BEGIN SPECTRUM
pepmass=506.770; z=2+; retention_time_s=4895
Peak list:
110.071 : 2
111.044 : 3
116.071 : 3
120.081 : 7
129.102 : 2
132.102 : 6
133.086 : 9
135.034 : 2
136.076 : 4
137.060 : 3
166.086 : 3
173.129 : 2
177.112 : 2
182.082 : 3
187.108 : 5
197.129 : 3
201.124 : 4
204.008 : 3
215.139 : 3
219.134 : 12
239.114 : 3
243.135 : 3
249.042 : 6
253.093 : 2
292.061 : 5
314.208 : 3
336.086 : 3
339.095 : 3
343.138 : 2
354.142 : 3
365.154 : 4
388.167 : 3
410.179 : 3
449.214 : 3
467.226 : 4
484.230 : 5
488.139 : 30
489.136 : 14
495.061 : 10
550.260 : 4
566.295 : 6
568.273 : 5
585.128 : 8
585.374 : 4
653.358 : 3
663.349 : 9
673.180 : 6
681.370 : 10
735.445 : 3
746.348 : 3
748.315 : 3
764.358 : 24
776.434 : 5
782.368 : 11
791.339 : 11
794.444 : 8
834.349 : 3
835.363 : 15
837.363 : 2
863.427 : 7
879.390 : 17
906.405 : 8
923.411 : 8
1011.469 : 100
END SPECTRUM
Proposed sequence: DHTIVDTVL 99%
Theoretical neutral mass: 1011.5237 Da
Matched intensity: 15%
Bonds covered: 6 of 8
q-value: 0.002
Protein match: Integrin beta-4 (ITGB4, P16144)
Taxon: Homo sapiens
Precursor neutral mass: 1011.525 Da
Stretches of unproven order: D1-H2, D6-T7
Assignments: y1 (132.102), b2 (253.093), b3 (354.142), b4 (467.226), b5 (566.295), b7 (782.368), y3-H2O (314.208), b4-H2O (449.214), b7-H2O (764.358), b8-H2O (863.427), imm. H (110.071)

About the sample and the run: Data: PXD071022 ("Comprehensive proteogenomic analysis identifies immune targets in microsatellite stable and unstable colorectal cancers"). Biological source: Homo sapiens. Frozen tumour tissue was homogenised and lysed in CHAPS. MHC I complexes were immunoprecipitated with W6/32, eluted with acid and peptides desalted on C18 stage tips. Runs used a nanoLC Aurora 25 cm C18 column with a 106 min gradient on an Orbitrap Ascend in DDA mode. Recorded for this sample: material: primary tumor tissue (colon); clinical group: colorectal adenocarcinoma; extract: HLA class I peptides (W6/32 immunoprecipitation). Digestion enzyme: none used. Acquired on Orbitrap Ascend.